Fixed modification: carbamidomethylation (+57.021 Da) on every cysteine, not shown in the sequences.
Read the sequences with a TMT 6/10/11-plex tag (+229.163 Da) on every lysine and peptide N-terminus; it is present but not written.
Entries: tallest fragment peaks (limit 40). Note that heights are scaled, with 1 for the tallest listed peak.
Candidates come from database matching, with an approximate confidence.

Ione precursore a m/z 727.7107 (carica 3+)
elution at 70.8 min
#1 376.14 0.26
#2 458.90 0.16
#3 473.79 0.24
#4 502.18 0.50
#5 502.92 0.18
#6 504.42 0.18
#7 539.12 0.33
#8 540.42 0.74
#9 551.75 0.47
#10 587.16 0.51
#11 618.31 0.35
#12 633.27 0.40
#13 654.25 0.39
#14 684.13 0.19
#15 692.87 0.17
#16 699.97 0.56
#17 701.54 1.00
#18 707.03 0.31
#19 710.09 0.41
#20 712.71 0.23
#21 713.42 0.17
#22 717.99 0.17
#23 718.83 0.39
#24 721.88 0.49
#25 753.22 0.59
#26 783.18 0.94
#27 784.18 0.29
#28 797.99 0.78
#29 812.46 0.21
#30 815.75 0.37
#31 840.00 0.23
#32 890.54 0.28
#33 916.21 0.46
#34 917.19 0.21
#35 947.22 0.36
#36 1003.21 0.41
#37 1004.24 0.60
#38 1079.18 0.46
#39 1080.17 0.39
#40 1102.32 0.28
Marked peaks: y4 = 539.12; y5 = 654.25; y6 = 753.22; y7 = 916.21; y7++ = 458.90; y8 = 1079.18; y8++ = 540.42; y10++ = 618.31; y11++ = 699.97; y13++ = 797.99; b3 = 587.16; b4 = 684.13; b5 = 783.18; b6++ = 473.79; b7 = 1003.21; b8 = 1102.32; b8++ = 551.75; b9++ = 633.27; b13++ = 890.54; b14++ = 947.22; b15++ = 1004.24; p-H2O+++ = 721.88; b5 13C = 784.18; y7 13C = 917.19; y8 13C = 1080.17
Suggested sequence: IEDPVYGVYYVDHINR
Confidence in the match: very strong, 99%
Formula: C98[13C]4H150N23[15N]O29; Calculated monoisotopic mass: 2180.1105 Da; Share of listed intensity explained: 69%; Bonds covered: 13 of 15; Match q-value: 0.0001; Source protein: Membrane-associated guanylate kinase, WW and PDZ domain-containing protein 1 (Magi1, Q6RHR9); Position in protein: 368-383; Protein's organism: Mus musculus; Neutral mass: 2180.110 Da

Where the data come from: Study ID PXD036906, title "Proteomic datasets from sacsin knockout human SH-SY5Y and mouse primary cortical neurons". The sample was sourced from Mus musculus. The digesting enzyme was trypsin. Method used for fragmentation: CID. Fragment tolerance: 0.5 m/z.